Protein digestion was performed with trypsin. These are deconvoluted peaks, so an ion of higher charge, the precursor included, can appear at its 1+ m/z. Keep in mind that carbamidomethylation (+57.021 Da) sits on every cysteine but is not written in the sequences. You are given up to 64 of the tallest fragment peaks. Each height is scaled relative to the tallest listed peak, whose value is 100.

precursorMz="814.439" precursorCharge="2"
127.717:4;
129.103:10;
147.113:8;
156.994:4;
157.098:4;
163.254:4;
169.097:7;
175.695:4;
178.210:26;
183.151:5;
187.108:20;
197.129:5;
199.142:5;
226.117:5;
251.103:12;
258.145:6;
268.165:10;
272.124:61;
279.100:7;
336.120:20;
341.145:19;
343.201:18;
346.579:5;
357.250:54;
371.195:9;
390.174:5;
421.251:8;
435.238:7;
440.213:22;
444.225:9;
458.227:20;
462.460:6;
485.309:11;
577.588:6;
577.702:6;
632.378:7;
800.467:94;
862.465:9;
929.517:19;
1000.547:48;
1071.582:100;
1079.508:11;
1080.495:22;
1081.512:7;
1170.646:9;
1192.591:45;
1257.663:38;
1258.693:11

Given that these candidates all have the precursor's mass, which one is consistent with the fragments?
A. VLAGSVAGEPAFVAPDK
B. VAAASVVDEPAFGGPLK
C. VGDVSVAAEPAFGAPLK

The answer is C. Looking at matched b and y ions, we get 1 for A, 2 for B and 13 for C.

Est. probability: 99%
Identified fragments: 129.103: a2, 147.113: y1, 157.098: b2, 169.097: int PA, 187.108: int VS, 226.117: int GAP, 258.145: int SVA, 272.124: b3, 343.201: a4, 357.250: y3, 371.195: b4, 440.213: b5-H2O, 444.225: int PAFGA, 458.227: b5, 485.309: y5, 632.378: y6, 800.467: y8, 929.517: y9, 1000.547: y10, 1071.582: y11, 1170.646: y12